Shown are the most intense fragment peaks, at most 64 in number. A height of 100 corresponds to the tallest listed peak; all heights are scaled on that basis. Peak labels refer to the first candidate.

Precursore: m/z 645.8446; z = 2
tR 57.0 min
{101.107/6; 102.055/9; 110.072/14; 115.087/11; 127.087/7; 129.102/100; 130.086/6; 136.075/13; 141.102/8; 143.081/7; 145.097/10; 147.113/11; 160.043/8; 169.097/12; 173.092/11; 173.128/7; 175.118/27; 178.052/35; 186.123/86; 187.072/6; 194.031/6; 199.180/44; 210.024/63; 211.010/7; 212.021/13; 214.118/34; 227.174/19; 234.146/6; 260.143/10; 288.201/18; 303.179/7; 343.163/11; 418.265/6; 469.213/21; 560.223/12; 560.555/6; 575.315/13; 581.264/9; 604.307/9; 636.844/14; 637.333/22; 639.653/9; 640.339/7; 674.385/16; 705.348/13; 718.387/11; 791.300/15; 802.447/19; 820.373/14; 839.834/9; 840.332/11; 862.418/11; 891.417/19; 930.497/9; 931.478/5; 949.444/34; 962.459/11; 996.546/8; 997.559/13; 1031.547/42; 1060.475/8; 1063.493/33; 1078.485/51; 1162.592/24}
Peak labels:
ion	m/z
y9	1031.547
y1	175.118
y10	1162.592
precursor-17(2+)	637.333
y7	802.447
y2	288.201
y6	674.385
precursor-18(2+)	636.844
y5	575.315
b2	260.143
y8	930.497
imm. E	102.055
a1	101.107
ID: KMTQQVTGELR (high, 99%)
Modifications: none | Calculated mass: 1289.6762 Da | Matched intensity: 20% | Cleavages seen: 8 of 10 | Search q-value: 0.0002 | Species: Homo sapiens | Neutral mass: 1289.675 Da

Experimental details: The study covers Homo sapiens and Mus musculus. Digestion of the proteins employed trypsin. Analysis was carried out on Q Exactive.